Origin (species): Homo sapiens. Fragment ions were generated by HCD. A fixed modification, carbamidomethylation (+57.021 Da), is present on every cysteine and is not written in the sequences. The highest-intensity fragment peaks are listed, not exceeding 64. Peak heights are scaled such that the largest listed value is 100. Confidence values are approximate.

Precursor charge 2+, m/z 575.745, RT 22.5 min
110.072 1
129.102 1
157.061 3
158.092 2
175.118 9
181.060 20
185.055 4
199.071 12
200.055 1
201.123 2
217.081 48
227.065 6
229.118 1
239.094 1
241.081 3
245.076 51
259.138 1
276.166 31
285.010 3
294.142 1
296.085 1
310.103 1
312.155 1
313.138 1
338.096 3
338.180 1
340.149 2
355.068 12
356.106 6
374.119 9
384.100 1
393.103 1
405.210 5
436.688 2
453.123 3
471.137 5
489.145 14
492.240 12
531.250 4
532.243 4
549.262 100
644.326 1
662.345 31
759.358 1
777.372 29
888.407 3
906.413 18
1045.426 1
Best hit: DEEDIGSETR, near certain, 99%
Backbone bonds with an ion: 8 of 9 | Source protein: Muscarinic acetylcholine receptor M3 (CHRM3, P20309) | Location: 353-362 | Organism: Homo sapiens | Observed mass: 1149.475 Da | Stretches of unproven order: D1-E2
Peak annotations: 158.092 (y1-NH3); 175.118 (y1); 201.123 (int(DI-CO)); 217.081 (a2); 227.065 (b2-H2O); 229.118 (int(DI)); 245.076 (b2); 259.138 (y2-NH3); 276.166 (y2); 356.106 (b3-H2O); 374.119 (b3); 405.210 (y3); 471.137 (b4-H2O); 489.145 (b4); 492.240 (y4); 531.250 (y5-H2O); 549.262 (y5); 662.345 (y6); 759.358 (y7-H2O); 777.372 (y7); 888.407 (y8-H2O); 906.413 (y8)